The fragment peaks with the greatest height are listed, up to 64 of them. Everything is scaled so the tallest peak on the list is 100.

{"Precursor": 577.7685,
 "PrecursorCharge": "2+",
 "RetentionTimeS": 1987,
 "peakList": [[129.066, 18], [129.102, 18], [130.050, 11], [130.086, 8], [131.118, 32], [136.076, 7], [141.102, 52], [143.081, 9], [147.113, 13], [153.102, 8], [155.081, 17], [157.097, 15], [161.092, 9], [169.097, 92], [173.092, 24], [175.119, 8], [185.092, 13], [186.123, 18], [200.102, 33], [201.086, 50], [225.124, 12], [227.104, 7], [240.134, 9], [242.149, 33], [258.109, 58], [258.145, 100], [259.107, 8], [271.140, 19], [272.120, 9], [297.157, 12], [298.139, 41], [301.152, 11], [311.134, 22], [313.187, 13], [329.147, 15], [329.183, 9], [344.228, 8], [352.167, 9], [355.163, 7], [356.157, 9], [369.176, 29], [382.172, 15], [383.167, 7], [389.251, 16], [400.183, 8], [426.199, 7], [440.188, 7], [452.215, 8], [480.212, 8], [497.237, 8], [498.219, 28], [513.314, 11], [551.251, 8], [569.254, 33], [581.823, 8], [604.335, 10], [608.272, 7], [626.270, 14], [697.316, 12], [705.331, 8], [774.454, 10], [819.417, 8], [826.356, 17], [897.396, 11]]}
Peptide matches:
1) AEGAPAEAEAPAA | 0.99
Molecular formula: C48H75N13O20; Theoretical neutral mass: 1153.5251 Da; Intensity explained: 46%; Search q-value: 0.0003; From protein: Large ribosomal subunit protein uL10 (rplJ, Q1LI18); Location: 161-173; Species: Cupriavidus metallidurans; Precursor neutral mass: 1153.522 Da; Order taken from the database: A1-E2
Labelled peaks: 258.145 [y3], 258.109 [b3], 201.086 [b2], 298.139 [PAE internal], 569.254 [precursor-NH3^2], 369.176 [APAE internal], 498.219 [PAEAE internal], 173.092 [a2], 311.134 [b4-H2O], 826.356 [b9], 329.147 [b4], 626.270 [b7], 297.157 [GAPA internal], 697.316 [b8], 301.152 [a4], 897.396 [b10], 240.134 [y3-H2O], 143.081 [y2-H2O], 161.092 [y2], 329.183 [y4], 497.237 [b6], 426.199 [b5], 355.163 [EGAP internal], 608.272 [b7-H2O]

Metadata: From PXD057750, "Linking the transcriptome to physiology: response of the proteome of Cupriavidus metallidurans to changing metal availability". This sample is of Cupriavidus metallidurans CH34 origin. Experimental condition: medium: Tris-buffered mineral salt medium with sodium gluconate. The protein sample was treated with trypsin for digestion. Mass spectrometer: Orbitrap Exploris 480. Fragmentation method: HCD.